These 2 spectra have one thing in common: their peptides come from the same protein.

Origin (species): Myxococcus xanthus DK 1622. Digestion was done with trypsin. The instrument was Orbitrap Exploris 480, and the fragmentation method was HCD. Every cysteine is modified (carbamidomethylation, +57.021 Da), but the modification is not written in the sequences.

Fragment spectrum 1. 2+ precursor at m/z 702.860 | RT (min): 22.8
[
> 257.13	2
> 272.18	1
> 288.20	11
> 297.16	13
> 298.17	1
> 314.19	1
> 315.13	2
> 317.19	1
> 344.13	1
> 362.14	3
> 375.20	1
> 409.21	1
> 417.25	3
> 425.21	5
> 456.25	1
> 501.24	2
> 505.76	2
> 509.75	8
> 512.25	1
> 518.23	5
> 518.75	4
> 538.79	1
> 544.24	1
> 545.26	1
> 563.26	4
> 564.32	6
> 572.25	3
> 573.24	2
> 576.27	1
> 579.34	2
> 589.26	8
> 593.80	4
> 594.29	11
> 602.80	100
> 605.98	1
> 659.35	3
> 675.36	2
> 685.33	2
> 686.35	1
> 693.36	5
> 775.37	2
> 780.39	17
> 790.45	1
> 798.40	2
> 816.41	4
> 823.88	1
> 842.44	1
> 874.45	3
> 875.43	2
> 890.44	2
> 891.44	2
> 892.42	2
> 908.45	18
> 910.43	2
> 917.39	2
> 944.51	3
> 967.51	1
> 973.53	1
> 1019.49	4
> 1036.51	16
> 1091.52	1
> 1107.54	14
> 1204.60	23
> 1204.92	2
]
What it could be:
- SLPAQQSEFELR (prob. 0.99)
Fragment annotation: 257.13: int QQ, 288.20: y2, 297.16: int PAQ, 298.17: b3, 417.25: y3, 425.21: int PAQQ, 509.75: y8-H2O 2+, 512.25: int PAQQS, 518.75: y8 2+, 564.32: y4, 593.80: y10-H2O 2+, 594.29: y10-NH3 2+, 602.80: y10 2+, 659.35: y11 2+, 693.36: y5, 780.39: y6, 890.44: y7-H2O, 908.45: y7, 1019.49: y8-NH3, 1036.51: y8, 1107.54: y9, 1204.60: y10

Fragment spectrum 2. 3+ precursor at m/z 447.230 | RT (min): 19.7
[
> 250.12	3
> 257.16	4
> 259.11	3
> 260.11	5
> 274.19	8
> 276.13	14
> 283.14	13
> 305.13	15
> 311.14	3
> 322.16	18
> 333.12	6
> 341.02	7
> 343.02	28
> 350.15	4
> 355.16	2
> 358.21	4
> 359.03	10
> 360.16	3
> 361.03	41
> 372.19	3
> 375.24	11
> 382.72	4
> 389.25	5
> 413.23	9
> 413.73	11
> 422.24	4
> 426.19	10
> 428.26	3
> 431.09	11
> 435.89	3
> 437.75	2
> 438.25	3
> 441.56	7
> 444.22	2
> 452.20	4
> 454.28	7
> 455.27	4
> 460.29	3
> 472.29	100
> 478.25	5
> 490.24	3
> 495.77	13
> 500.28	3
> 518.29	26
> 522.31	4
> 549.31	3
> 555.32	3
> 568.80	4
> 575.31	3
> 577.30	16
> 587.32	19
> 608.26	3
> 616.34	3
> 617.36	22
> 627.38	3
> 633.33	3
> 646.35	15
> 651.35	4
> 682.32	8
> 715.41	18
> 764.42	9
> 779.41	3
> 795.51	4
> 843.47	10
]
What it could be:
- WYFQKDPTVR (prob. 0.99)
Fragment annotation: 257.16: y2-NH3, 274.19: y2, 276.13: int FQ, 283.14: int YF-CO, 311.14: int YF, 322.16: a2, 350.15: b2, 358.21: y6 2+, 372.19: int QKD, 375.24: y3, 413.23: y7-H2O 2+, 413.73: y7-NH3 2+, 422.24: y7 2+, 426.19: b6-NH3 2+, 441.56: p-NH3 3+, 454.28: y4-H2O, 455.27: y4-NH3, 472.29: y4, 495.77: y8 2+, 568.80: y9-NH3 2+, 577.30: y9 2+, 587.32: y5, 608.26: b4-NH3, 715.41: y6, 843.47: y7

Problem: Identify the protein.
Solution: Uncharacterized protein (MXAN_3953, Q1D5E0).

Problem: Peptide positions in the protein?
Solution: SLPAQQSEFELR (486-497), WYFQKDPTVR (725-734).

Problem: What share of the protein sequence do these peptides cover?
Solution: Coverage 3% (22/857 residues).